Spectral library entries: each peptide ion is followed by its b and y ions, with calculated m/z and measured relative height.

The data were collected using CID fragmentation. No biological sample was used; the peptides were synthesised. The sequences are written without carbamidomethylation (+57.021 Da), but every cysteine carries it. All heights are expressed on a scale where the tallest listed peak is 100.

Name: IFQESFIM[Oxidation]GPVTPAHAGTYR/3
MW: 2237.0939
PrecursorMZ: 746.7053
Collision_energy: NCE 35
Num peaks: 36
261.160 9 b2+
352.677 3 y6++
388.196 2 y7++
389.218 13 b3+
436.722 22 y8++
487.246 20 y9++
496.251 7 y4+
518.261 12 b4+
536.780 1 y10++
567.289 7 y5+
585.307 14 y11++
605.293 12 b5+
613.817 87 y12++
687.335 64 y13++
704.347 8 y6+
752.361 2 b6+
775.385 2 y7+
817.411 50 y15++
836.414 2 b15++
860.927 90 y16++
865.445 11 b7+
871.932 1 b16++
872.437 19 y8+
900.443 2 b17++
925.449 94 y17++
950.967 3 b18++
973.485 7 y9+
989.478 100 y18++
1012.481 15 b8+
1032.498 1 b19++
1063.012 11 y19++
1069.502 5 b9+
1169.606 1 y11+
1226.628 4 y12+
1265.623 4 b11+
1366.671 7 b12+

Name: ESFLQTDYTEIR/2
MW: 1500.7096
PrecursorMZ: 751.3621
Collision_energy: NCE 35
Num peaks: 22
288.203 10 y2+
364.150 10 b3+
417.246 13 y3+
449.219 8 y7++
477.234 10 b4+
513.249 4 y8++
518.293 24 y4+
569.791 10 y9++
605.293 15 b5+
643.325 25 y10++
681.357 22 y5+
706.341 8 b6+
796.384 35 y6+
821.368 6 b7+
897.431 100 y7+
984.431 7 b8+
1025.490 60 y8+
1085.479 4 b9+
1138.574 17 y9+
1214.521 4 b10+
1285.642 2 y10+
1327.605 5 b11+

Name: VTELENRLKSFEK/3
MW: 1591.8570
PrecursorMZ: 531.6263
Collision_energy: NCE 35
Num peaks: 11
201.123 7 b2+
330.166 1 b3+
510.256 4 y4+
511.293 10 y8++
575.814 14 y9++
632.356 19 y10++
638.351 2 y5+
696.878 88 y11++
723.883 11 b12++
747.402 100 y12++
955.521 2 b8+

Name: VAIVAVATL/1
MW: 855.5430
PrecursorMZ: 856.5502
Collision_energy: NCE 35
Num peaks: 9
383.265 4 b4+
454.302 29 b5+
474.292 5 y5+
553.371 51 b6+
573.361 5 y6+
624.408 100 b7+
686.445 3 y7+
725.456 75 b8+
757.482 8 y8+

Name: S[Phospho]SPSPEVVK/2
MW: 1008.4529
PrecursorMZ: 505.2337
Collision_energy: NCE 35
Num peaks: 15
147.113 3 y1+
246.181 8 y2+
255.038 8 b2+
345.250 2 y3+
352.090 2 b3+
378.219 100 y7++
421.735 2 y8++
439.122 12 b4+
474.292 1 y4+
571.345 14 y5+
658.377 13 y6+
665.218 2 b6+
755.430 43 y7+
764.286 4 b7+
863.355 7 b8+

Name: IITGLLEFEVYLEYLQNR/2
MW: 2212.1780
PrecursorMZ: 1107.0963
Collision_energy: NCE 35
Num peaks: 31
417.220 14 y3+
498.329 24 b5+
530.305 29 y4+
599.317 5 y9++
611.413 7 b6+
693.368 64 y5+
737.372 7 y11++
740.455 5 b7+
801.894 7 y12++
822.410 86 y6+
887.524 21 b8+
914.978 7 y14++
935.495 45 y7+
943.488 26 y15++
994.012 17 y16++
1016.566 12 b9+
1050.554 10 y17++
1098.558 100 y8+
1115.635 5 b10+
1197.626 24 y9+
1278.698 55 b11+
1326.669 21 y10+
1391.782 40 b12+
1473.737 29 y11+
1520.825 50 b13+
1602.780 31 y12+
1683.888 17 b14+
1715.864 12 y13+
1796.972 19 b15+
1885.969 2 y15+
1925.031 19 b16+

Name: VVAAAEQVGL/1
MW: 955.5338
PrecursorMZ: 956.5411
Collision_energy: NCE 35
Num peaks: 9
412.255 1 b5+
416.250 1 y4+
541.298 4 b6+
545.293 2 y5+
669.357 28 b7+
687.367 3 y7+
758.404 5 y8+
768.425 100 b8+
825.446 31 b9+

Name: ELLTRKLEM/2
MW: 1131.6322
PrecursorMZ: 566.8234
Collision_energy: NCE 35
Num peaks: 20
243.134 29 b2+
279.101 7 y2+
338.694 7 y5++
356.218 3 b3+
371.235 10 b6++
389.218 7 y6++
392.185 5 y3+
427.777 18 b7++
445.760 55 y7++
457.266 2 b4+
492.298 100 b8++
502.302 74 y8++
520.280 15 y4+
613.367 12 b5+
676.381 14 y5+
741.462 44 b6+
777.429 42 y6+
854.546 39 b7+
890.513 39 y7+
983.588 9 b8+